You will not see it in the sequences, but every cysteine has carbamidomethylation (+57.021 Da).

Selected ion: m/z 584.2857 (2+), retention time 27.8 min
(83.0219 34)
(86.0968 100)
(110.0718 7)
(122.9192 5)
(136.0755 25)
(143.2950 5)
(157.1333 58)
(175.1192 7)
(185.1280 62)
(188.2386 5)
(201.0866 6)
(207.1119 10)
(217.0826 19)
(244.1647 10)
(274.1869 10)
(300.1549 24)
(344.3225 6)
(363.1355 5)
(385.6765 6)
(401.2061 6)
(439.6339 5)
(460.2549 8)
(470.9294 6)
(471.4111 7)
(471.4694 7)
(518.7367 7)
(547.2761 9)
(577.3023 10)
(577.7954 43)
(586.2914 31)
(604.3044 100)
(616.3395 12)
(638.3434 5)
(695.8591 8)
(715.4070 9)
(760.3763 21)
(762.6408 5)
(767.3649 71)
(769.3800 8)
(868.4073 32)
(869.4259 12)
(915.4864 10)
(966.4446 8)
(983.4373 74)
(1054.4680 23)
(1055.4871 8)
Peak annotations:
| m/z | ion |
|---|---|
| 175.12 | y1 +R |
| 274.19 | y2 +V |
| 460.25 | y4 +GE |
| 547.28 | y5 +S |
| 604.30 | y6 +G |
| 767.36 | y7 +Y |
| 868.41 | y8 +T |
| 983.44 | y9 +D |
| 1054.47 | y10 +A |
| 185.13 | b2 +LA |
| 300.15 | b3 +D |
| 401.21 | b4 +T |
| 586.29 | y6-H2O |
| 518.74 | y10-H2O(2+) |
| 157.13 | a2 |
| 217.08 | int. DT |
| 86.10 | Imm-L/I |
| 136.08 | Imm-Y |
Top hit: LADTYGSGEVR
Estimated probability: 99%
Theoretical neutral mass: 1166.5568 Da; Share of listed intensity explained: 70%; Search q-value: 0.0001; Organism: Synechocystis sp.; Stretches of unproven order: G8-E9

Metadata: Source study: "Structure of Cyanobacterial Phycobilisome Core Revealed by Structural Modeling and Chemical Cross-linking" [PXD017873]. Sample source (organism): Synechocystis sp. PCC 6803 substr. GT-S. Experimental condition: treatment: BS3 chemical cross-linking. The digestion used trypsin. Spectra were acquired on Q Exactive HF.